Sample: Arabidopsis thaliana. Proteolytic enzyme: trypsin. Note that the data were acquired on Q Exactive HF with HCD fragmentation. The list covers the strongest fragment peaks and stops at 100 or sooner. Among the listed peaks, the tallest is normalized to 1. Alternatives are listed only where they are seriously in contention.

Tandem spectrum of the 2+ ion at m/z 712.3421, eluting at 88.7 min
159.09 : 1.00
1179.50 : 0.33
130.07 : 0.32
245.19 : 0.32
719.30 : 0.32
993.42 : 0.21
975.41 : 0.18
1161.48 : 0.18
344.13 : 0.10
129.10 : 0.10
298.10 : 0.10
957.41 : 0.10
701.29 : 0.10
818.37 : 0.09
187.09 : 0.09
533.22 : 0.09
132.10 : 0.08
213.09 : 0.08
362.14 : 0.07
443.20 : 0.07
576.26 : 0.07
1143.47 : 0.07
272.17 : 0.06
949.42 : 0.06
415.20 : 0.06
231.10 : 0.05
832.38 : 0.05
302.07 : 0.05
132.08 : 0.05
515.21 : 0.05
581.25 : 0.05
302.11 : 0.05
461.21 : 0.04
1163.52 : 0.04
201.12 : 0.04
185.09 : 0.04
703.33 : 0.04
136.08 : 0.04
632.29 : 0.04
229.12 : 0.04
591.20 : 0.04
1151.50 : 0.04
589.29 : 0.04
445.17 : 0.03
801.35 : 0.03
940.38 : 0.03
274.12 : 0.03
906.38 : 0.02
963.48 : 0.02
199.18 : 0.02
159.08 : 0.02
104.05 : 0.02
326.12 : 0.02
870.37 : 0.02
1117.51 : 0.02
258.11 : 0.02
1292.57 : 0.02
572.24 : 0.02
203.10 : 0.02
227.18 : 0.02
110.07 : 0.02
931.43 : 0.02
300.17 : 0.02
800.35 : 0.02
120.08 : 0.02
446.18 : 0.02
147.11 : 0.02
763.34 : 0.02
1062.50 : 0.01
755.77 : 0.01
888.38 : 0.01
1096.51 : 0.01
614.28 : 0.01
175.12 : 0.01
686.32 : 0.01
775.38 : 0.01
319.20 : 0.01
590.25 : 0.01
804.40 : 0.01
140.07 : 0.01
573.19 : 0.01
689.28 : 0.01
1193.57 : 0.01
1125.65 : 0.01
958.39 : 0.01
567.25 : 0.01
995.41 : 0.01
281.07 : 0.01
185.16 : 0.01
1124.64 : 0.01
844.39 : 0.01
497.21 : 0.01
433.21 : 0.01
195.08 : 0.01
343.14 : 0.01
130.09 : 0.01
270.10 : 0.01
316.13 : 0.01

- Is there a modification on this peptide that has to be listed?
  Nope.

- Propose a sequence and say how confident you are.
  ETMVKDDSSWII (high, 99%)

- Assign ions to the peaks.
    104.05 immonium M
  132.10 y(1)
  159.09 immonium W
  203.10 a(2)
  213.09 b(2)-H2O
  227.18 y(2)-H2O
  231.10 b(2)
  245.19 y(2)
  272.17 internal WI-CO
  274.12 internal SW
  300.17 internal WI
  344.13 b(3)-H2O
  362.14 b(3)
  433.21 a(4)
  443.20 b(4)-H2O
  461.21 b(4)
  497.21 b(9)++
  581.25 b(10)-H2O++
  589.29 b(5)
  590.25 b(10)++
  686.32 b(6)-H2O
  703.33 p-H2O++
  801.35 b(7)-H2O
  888.38 b(8)-H2O
  906.38 b(8)
  963.48 y(8)
  975.41 b(9)-H2O
  993.42 b(9)
  1151.50 a(10)
  1161.48 b(10)-H2O
  1179.50 b(10)
  1193.57 y(10)
  1292.57 b(11)

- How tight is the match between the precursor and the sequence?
  Theoretical m/z 712.3423; mass error -0.3 ppm.

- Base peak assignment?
  Peak at m/z 159.09, assigned immonium W: the immonium ion of tryptophan.

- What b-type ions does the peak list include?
  b2, b3, b4, b5, b8, b9, b10 and b11.

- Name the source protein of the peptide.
  Probable sucrose-phosphatase 2 (SPP2, Q9SJ66), residues 411 to 422 (shared; other genes: 1).